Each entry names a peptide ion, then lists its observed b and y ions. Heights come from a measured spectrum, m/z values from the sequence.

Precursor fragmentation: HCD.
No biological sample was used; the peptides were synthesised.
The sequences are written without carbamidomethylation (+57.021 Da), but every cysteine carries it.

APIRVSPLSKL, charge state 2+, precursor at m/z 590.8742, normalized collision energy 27
132.10 | 5 <y1>
169.10 | 2 <b2>
260.20 | 33 <y2>
347.23 | 25 <y3>
361.22 | 6 <b7(2+)>
417.76 | 3 <b8(2+)>
438.28 | 4 <b4>
461.28 | 7 <b9(2+)>
525.33 | 36 <b10(2+)>
537.35 | 3 <b5>
555.36 | 8 <y10(2+)>
557.37 | 8 <y5>
624.38 | 23 <b6>
834.52 | 85 <b8>
921.55 | 100 <b9>

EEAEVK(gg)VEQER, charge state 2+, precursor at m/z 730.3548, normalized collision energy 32
175.12 | 12 <y1>
259.09 | 24 <b2>
304.16 | 9 <y2>
330.13 | 13 <b3>
432.22 | 22 <y3>
451.74 | 11 <y6(2+)>
459.17 | 16 <b4>
501.27 | 17 <y7(2+)>
558.24 | 5 <b5>
561.26 | 53 <y4>
601.31 | 8 <y9(2+)>
643.30 | 2 <b10(2+)>
660.33 | 83 <y5>
800.38 | 3 <b6>
899.45 | 1 <b7>
902.47 | 100 <y6>
1001.54 | 54 <y7>
1130.58 | 27 <y8>
1201.62 | 25 <y9>

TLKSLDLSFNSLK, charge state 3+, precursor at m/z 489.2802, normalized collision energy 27
147.11 | 7 <y1>
215.14 | 11 <b2>
260.20 | 4 <y2>
304.67 | 8 <y5(2+)>
329.69 | 15 <b6(2+)>
343.23 | 3 <b3>
347.23 | 9 <y3>
348.19 | 11 <y6(2+)>
386.23 | 3 <b7(2+)>
404.73 | 5 <y7(2+)>
429.75 | 4 <b8(2+)>
430.27 | 4 <b4>
461.27 | 37 <y4>
543.35 | 5 <b5>
603.82 | 2 <b11(2+)>
608.34 | 68 <y5>
626.35 | 29 <y11(2+)>
658.38 | 78 <b6>
660.36 | 2 <b12(2+)>
682.89 | 5 <y12(2+)>
695.37 | 100 <y6>
771.46 | 16 <b7>
808.46 | 13 <y7>
858.49 | 3 <b8>
923.48 | 3 <y8>
1036.57 | 1 <y9>
1123.60 | 3 <y10>

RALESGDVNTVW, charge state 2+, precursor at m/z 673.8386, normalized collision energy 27
205.10 | 55 <y1>
304.17 | 23 <y2>
341.23 | 3 <b3>
414.71 | 8 <b8(2+)>
470.27 | 8 <b4>
471.74 | 12 <b9(2+)>
522.26 | 100 <b10(2+)>
557.30 | 3 <b5>
571.79 | 5 <b11(2+)>
614.33 | 2 <b6>
729.35 | 27 <b7>
828.42 | 42 <b8>
942.46 | 27 <b9>
1043.51 | 58 <b10>
1142.58 | 73 <b11>

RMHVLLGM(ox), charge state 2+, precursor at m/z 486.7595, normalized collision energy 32
166.05 | 100 <y1>
223.07 | 83 <y2>
262.64 | 20 <b4(2+)>
288.15 | 3 <b2>
319.18 | 22 <b5(2+)>
336.16 | 21 <y3>
375.73 | 7 <b6(2+)>
404.24 | 6 <b7(2+)>
425.21 | 40 <b3>
524.28 | 63 <b4>
637.36 | 83 <b5>
750.44 | 45 <b6>
807.47 | 25 <b7>

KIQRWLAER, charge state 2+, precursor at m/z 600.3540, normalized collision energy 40
175.12 | 100 <y1>
242.19 | 6 <b2>
304.16 | 5 <y2>
370.24 | 3 <b3>
375.20 | 14 <y3>
415.74 | 4 <y6(2+)>
479.76 | 5 <y7(2+)>
488.28 | 11 <y4>
526.35 | 10 <b4>
536.31 | 4 <y8(2+)>
674.36 | 30 <y5>
712.43 | 5 <b5>
825.51 | 6 <b6>
896.55 | 7 <b7>
1025.59 | 15 <b8>

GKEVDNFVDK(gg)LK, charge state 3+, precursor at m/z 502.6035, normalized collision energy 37
147.11 | 10 <y1>
186.12 | 15 <b2>
260.20 | 22 <y2>
265.13 | 1 <b5(2+)>
315.17 | 12 <b3>
322.16 | 1 <b6(2+)>
395.69 | 1 <b7(2+)>
414.23 | 17 <b4>
489.27 | 1 <y7(2+)>
502.33 | 31 <y3>
529.26 | 14 <b5>
617.36 | 100 <y4>
643.30 | 21 <b6>
716.43 | 34 <y5>
790.37 | 11 <b7>
863.50 | 3 <y6>

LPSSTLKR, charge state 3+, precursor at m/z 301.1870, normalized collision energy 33
175.12 | 67 <y1>
208.65 | 3 <y3(2+)>
259.18 | 4 <y4(2+)>
302.69 | 7 <y5(2+)>
303.21 | 23 <y2>
346.21 | 8 <y6(2+)>
416.30 | 21 <y3>
517.35 | 21 <y4>
604.38 | 46 <y5>
691.41 | 100 <y6>

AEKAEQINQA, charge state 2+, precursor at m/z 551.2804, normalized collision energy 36
201.09 | 100 <b2>
218.11 | 27 <y2>
329.18 | 16 <b3>
332.16 | 13 <y3>
385.71 | 3 <b7(2+)>
400.22 | 35 <b4>
442.73 | 4 <b8(2+)>
529.26 | 40 <b5>
657.32 | 85 <b6>
770.40 | 38 <b7>
884.45 | 27 <b8>
901.47 | 5 <y8>